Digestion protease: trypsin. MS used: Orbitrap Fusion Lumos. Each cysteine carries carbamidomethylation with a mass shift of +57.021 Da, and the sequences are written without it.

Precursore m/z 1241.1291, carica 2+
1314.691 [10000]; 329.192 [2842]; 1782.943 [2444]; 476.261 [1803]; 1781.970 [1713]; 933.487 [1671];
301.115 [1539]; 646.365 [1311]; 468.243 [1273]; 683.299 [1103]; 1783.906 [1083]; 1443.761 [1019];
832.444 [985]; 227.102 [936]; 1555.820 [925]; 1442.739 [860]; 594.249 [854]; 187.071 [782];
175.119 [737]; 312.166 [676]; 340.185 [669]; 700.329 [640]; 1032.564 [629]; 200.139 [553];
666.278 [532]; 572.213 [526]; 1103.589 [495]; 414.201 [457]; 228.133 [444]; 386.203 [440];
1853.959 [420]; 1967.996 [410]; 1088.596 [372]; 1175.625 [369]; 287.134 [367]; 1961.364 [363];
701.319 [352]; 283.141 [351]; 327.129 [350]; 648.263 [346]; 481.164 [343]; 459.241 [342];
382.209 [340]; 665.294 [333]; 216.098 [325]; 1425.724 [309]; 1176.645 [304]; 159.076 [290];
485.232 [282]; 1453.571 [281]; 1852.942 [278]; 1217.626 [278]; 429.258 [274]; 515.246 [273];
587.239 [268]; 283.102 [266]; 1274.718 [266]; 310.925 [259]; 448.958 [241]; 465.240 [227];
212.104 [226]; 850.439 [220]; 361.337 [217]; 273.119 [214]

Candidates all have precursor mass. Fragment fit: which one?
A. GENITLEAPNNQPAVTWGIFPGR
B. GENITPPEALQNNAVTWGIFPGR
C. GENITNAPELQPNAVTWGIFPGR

Choice C, GENITNAPELQPNAVTWGIFPGR. In terms of matched b and y ions, the counts are 14 for A, 13 for B and 18 for C.

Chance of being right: 99%
Marked peaks:
159.08  a2
175.12  y1
187.07  b2
200.14  internal NI-CO
212.10  internal PN
216.10  internal TN
227.10  internal PE
228.13  internal NI
273.12  a3
283.10  b3-H2O
283.14  internal NAP
287.13  internal TNA
301.12  b3
312.17  y3-NH3
329.19  y3
340.19  internal PEL
382.21  internal PNAV
386.20  a4
414.20  b4
459.24  y4-NH3
468.24  internal PELQ
476.26  y4
515.25  b5
646.37  y6
683.30  b7-NH3
700.33  b7
832.44  y7
933.49  y8
1032.56  y9
1103.59  y10
1217.63  y11
1314.69  y12
1425.72  y13-NH3
1442.74  y13
1555.82  y14
1852.94  y17
1853.96  y17 iso1